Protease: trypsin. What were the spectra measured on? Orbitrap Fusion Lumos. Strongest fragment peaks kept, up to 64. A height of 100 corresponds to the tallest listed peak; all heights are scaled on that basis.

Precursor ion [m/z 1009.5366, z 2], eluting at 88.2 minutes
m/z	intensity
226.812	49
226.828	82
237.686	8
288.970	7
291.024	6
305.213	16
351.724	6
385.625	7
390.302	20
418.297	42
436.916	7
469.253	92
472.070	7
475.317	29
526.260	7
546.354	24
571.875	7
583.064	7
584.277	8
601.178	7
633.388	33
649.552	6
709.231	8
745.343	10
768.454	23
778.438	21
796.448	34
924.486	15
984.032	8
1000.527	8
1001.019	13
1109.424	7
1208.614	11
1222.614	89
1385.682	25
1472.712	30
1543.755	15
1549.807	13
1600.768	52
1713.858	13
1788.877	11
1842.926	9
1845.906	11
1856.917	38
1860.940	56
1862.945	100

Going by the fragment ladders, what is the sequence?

The precursor sits at m/z 1009.5366 with charge 2+, so the neutral mass is 2017.059 Da.

y ions, from the C-terminus, starting at water plus a proton (19.018):
y(n) 469.253: +450.235 = a gap, not read here
y(n) 584.277: +115.024 = D
y(n) 924.486: +340.209 = a gap, not read here
y(n) 1222.614: +298.128 = a gap, not read here
y(n) 1385.682: +163.068 = Y
y(n) 1472.712: +87.030 = S
y(n) 1543.755: +71.043 = A
y(n) 1600.768: +57.013 = G
Remaining mass between the last y ion and MH+: 417.30 = L/I with the terminal +304.21

b ladder from the N-terminus, baseline proton = 1.007:
b1 418.297: +417.290 = L/I with the terminal +304.21
b2 475.317: +57.020 = G
b3 546.354: +71.037 = A
b4 633.388: +87.034 = S
b5 796.448: +163.060 = Y
b(n) 1208.614: +412.166 = a gap, not read here
b(n) 1549.807: +341.193 = a gap, not read here
Last b ion to whole peptide (MH+, less water): 450.25 = a gap, not read here

Between the cleavages of b 1208.614 and y 924.486, by the precursor mass: 114.03 = perhaps N, or G + G
Between the cleavages of b 1208.614 and y 584.277, by the precursor mass: 226.18 = perhaps L/I + L/I

Reading, N- to C-terminus: [TMTpro]-LGASY[gap 298.128][gap 114.03][gap 226.18]D[gap 450.235] (unresolved stretches are given as masses). I and L are not distinguished.

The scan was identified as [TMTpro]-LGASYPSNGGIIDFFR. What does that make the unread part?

The gap of 298.128 is PSN, calculated 298.128.
The gap of 114.03 is GG, calculated 114.043.
The gap of 226.18 is II, calculated 226.168.
The gap of 450.235 is FFR, calculated 450.238.
Total: 2017.059 Da calculated, 2017.059 Da from the precursor.

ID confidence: 99%
Assigned peaks: 305.213 (cleaved tag), 390.302 (a1), 418.297 (b1), 469.253 (y3), 475.317 (b2), 526.260 (int PSNGGI), 546.354 (b3), 584.277 (y4), 633.388 (b4), 768.454 (a5), 778.438 (b5-H2O), 796.448 (b5), 924.486 (y8), 1000.527 (parent-H2O²⁺), 1001.019 (parent-NH3²⁺), 1208.614 (b10), 1222.614 (y11), 1385.682 (y12), 1472.712 (y13), 1543.755 (y14), 1549.807 (b13), 1600.768 (y15)